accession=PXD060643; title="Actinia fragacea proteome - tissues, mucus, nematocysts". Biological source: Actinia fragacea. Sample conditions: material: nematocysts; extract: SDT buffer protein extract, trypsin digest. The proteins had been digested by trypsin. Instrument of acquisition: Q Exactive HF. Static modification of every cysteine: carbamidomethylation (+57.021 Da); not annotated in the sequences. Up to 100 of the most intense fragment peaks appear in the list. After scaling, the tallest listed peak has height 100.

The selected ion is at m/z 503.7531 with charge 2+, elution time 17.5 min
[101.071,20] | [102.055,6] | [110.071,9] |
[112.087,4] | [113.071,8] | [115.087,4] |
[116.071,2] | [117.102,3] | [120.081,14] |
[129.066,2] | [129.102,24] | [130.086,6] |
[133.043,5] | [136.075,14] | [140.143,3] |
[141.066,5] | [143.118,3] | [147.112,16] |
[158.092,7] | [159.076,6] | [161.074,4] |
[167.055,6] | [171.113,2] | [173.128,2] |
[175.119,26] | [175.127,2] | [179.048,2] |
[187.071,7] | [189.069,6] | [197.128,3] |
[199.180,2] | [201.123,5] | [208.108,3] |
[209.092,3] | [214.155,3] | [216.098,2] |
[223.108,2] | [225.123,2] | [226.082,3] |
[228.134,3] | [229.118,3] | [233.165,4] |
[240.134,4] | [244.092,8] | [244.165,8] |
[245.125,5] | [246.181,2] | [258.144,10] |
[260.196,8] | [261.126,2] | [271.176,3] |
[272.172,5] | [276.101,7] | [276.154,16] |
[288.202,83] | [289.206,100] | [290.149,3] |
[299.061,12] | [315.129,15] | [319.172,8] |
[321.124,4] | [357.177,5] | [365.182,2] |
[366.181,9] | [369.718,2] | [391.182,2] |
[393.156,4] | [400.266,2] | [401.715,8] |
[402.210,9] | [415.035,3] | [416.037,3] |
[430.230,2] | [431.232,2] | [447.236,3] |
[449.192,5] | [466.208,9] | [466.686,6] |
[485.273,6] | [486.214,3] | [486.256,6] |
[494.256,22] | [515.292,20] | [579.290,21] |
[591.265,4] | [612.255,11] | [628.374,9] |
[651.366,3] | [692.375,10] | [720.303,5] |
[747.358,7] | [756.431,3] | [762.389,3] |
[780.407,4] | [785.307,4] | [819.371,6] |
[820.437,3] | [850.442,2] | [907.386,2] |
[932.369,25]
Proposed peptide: ADQIIM[Oxidation]GSR, probability 0.99
Elemental formula: C40H71N13O15S | Precursor mass error: +0.3 ppm | Explained intensity: 24% | Bonds covered: 6 of 8 | Protein: Universal stress protein A-like protein (LOC116304091, A0A6P8IRU8) | Order not shown by the fragments: A1-D2, G7-S8
Labelled peaks: {"175.119": "y1 +R", "319.172": "y3 +GS", "466.208": "y4 +M[Oxidation]", "579.290": "y5 +I", "290.149": "y5++", "692.375": "y6 +I", "820.437": "y7 +Q", "187.071": "b2 +AD", "315.129": "b3 +Q", "158.092": "y1-NH3", "245.125": "y2-NH3", "515.292": "y5-CH4SO", "628.374": "y6-CH4SO", "756.431": "y7-CH4SO", "401.715": "y7-H2O++", "402.210": "y7-NH3++", "159.076": "a2", "101.071": "immonium Q", "112.087": "immonium R-NH3"}